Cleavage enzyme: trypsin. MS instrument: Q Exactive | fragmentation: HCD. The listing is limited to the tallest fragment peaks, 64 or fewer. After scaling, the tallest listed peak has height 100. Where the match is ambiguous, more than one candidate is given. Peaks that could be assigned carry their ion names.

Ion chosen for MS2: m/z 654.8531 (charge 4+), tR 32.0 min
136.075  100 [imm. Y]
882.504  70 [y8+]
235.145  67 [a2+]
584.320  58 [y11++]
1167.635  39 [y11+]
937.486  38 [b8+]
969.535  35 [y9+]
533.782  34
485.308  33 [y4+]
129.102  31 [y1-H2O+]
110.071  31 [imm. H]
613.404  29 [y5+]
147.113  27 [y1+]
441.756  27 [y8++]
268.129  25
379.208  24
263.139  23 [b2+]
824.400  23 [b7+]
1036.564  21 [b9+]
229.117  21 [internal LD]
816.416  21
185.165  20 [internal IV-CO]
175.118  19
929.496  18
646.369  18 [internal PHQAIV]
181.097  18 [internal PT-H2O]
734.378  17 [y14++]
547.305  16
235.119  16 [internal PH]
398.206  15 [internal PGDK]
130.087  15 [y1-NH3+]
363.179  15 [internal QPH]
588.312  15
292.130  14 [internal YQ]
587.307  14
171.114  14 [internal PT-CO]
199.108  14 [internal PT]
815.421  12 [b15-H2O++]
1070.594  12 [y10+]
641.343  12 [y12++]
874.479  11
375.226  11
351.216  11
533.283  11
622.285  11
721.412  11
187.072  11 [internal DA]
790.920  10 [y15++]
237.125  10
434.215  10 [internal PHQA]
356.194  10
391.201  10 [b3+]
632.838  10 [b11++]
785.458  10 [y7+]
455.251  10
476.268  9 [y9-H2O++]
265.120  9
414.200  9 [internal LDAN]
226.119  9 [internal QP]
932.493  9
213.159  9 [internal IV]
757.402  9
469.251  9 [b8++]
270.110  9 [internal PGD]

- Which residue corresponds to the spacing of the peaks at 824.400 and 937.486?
  The residue matching the gap of 113.086 is leucine or isoleucine (L/I), residue mass 113.084.

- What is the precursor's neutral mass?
  First m/z − 1.00728, then × 4: 2615.383 Da.

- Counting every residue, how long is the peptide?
  A total of 24 residues.

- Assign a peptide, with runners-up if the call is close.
  1. VYQPHQAIVLDANPTSPGDKPQLK	99%

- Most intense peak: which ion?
  At m/z 136.075: imm. Y, corresponding to the immonium ion of tyrosine.

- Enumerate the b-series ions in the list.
  b2, b3, b7, b8, b9 and b11.

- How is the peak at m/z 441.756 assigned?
  The peak at m/z 441.756 belongs to y8++, i.e. the last 8 residues (PGDKPQLK), charge 2+.